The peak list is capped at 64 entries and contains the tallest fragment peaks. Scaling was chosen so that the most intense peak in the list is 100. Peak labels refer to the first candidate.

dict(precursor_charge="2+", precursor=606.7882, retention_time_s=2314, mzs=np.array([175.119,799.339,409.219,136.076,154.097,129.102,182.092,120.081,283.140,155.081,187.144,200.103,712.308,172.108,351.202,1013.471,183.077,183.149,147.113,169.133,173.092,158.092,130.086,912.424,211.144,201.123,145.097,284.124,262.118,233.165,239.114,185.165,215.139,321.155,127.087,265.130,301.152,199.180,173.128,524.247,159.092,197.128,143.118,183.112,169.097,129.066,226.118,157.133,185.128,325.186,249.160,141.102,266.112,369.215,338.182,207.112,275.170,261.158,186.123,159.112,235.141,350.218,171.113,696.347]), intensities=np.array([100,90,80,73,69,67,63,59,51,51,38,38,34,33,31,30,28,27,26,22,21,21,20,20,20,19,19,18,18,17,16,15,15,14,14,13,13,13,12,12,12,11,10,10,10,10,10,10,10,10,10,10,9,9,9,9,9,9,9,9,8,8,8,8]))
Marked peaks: imm. Y at 136.076 | AT-CO internal at 145.097 | AT-H2O internal at 155.081 | y1-NH3 at 158.092 | a2 at 172.108 | AT internal at 173.092 | IS-CO internal at 173.128 | y1 at 175.119 | b2-H2O at 182.092 | b2-NH3 at 183.077 | IS-H2O internal at 183.112 | TI-CO internal at 187.144 | TI-H2O internal at 197.128 | b2 at 200.103 | IS internal at 201.123 | TI internal at 215.139 | b3-H2O at 283.140 | b3-NH3 at 284.124 | b3 at 301.152 | y2-NH3 at 321.155 | y2 at 338.182 | y3 at 409.219 | y4 at 524.247 | y6 at 712.308 | y7 at 799.339 | y8 at 912.424 | y9 at 1013.471
Ranking:
1) QATISGMDAYR - almost certain, 99%
Modified residues: none | Formula: C50H81N15O18S | Error: +1.1 ppm | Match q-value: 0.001 | Protein: Acetyl-coenzyme A synthetase (acsA, A0A5S4EM92) | Residues: 19-29 | Observed mass: 1211.562 Da | Stretches of unproven order: Q1-A2, G6-M7

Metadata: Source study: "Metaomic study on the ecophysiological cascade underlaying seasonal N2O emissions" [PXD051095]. Conditions of this sample: organism: wastewater treatment plant microbial community; extract: total protein, tryptic peptides. The protease used was trypsin. Fragmentation by HCD; spectra measured on Q Exactive Plus.